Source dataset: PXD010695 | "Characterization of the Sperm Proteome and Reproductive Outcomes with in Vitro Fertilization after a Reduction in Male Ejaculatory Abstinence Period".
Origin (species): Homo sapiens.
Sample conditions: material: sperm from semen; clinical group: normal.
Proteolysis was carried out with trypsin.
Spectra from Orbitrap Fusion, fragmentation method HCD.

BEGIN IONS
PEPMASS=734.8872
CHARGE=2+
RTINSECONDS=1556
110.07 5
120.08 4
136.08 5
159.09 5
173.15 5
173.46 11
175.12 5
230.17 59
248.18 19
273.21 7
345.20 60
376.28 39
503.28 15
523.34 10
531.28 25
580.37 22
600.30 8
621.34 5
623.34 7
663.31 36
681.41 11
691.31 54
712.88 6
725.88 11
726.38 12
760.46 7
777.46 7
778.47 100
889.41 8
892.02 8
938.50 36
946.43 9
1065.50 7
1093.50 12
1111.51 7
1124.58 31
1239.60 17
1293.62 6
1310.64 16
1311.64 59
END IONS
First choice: [TMT6plex]-DWC[Carbamidomethyl]PTGFK[TMT6plex]
Confidence in the match: 99%
Formula: C62[13C]8H103N13[15N]2O17S; Calculated monoisotopic mass: 1467.7586 Da; Mass error: +0.8 ppm; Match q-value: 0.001; Precursor neutral mass: 1467.760 Da; Order not shown by the fragments: none
Fragment annotation: 120.08 -> imm(F) | 159.09 -> imm(W) | 230.17 -> whole tag | 345.20 -> b1 | 376.28 -> y1 | 503.28 -> a2 | 523.34 -> y2 | 531.28 -> b2 | 580.37 -> y3 | 663.31 -> a3 | 681.41 -> y4 | 691.31 -> b3 | 725.88 -> prec-H2O++ | 726.38 -> prec-H2O++ isotope | 760.46 -> y5-H2O | 778.47 -> y5 | 889.41 -> b5 | 938.50 -> y6 | 946.43 -> b6 | 1065.50 -> a7 | 1093.50 -> b7 | 1124.58 -> y7